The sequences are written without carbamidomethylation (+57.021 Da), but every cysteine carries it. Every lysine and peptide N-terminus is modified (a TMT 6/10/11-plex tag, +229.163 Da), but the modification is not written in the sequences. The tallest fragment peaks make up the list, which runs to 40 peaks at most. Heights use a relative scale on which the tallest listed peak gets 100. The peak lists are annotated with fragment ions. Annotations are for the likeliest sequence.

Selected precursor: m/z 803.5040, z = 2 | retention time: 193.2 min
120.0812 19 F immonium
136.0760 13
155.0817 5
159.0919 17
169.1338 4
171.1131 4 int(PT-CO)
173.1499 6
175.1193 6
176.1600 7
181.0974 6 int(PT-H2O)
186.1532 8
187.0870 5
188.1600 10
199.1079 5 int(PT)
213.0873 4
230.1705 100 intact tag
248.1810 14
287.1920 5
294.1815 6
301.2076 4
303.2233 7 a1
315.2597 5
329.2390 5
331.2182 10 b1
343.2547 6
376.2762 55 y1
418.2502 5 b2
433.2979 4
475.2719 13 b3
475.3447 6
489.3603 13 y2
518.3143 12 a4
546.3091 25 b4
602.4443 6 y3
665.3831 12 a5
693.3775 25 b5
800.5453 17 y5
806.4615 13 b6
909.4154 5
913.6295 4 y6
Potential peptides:
- TSGAFLPTLLK (prob. 0.99)
Calculated monoisotopic mass: 1604.9907 Da | Mass error: +1.7 ppm | Intensity explained: 71% | Backbone bonds with an ion: 9 of 10 | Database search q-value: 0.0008 | Source protein: Putative formate/nitrite transporter (NAR3, R1B4P7) | Protein's organism: Emiliania huxleyi | Stretches of unproven order: P7-T8

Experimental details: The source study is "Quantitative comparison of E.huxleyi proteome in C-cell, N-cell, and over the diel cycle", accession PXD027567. Organism(s): Emiliania huxleyi. Proteolysis: trypsin. Run on Q Exactive HF, fragmented with HCD.